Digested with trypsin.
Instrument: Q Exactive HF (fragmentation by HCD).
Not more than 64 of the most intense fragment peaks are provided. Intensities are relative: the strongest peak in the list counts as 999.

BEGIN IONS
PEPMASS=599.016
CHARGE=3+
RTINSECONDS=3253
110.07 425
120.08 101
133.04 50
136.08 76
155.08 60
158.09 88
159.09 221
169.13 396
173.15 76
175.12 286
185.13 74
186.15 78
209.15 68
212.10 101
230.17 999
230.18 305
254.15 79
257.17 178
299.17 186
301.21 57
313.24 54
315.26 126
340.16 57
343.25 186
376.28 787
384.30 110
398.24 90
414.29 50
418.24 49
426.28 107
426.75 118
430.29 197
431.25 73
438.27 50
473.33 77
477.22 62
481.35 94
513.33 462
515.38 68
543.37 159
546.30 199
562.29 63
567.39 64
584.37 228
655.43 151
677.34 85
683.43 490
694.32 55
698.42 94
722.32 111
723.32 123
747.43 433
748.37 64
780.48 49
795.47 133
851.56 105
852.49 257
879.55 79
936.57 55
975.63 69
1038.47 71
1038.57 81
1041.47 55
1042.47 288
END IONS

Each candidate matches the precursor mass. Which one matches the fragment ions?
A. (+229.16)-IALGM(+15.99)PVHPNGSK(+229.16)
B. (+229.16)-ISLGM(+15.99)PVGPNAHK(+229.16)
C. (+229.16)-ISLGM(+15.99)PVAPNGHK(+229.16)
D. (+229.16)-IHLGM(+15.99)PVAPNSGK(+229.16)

Choose B, (+229.16)-ISLGM(+15.99)PVGPNAHK(+229.16).

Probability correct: 99%
Peak annotations: y1 at 376.28 | y2 at 513.33 | y2^2 at 257.17 | y3 at 584.37 | y4 at 698.42 | y5 at 795.47 | y5^2 at 398.24 | y6 at 852.49 | y6^2 at 426.75 | b1 at 343.25 | b2 at 430.29 | b3 at 543.37 | b5 at 747.43 | y6-17^2 at 418.24 | b5-64 at 683.43 | b6-64 at 780.48 | b7-64 at 879.55 | b8-64 at 936.57 | a1 at 315.26 | a3 at 515.38 | int(PVG) at 254.15 | int(GPNA) at 340.16 | imm H at 110.07 | tag ion at 230.17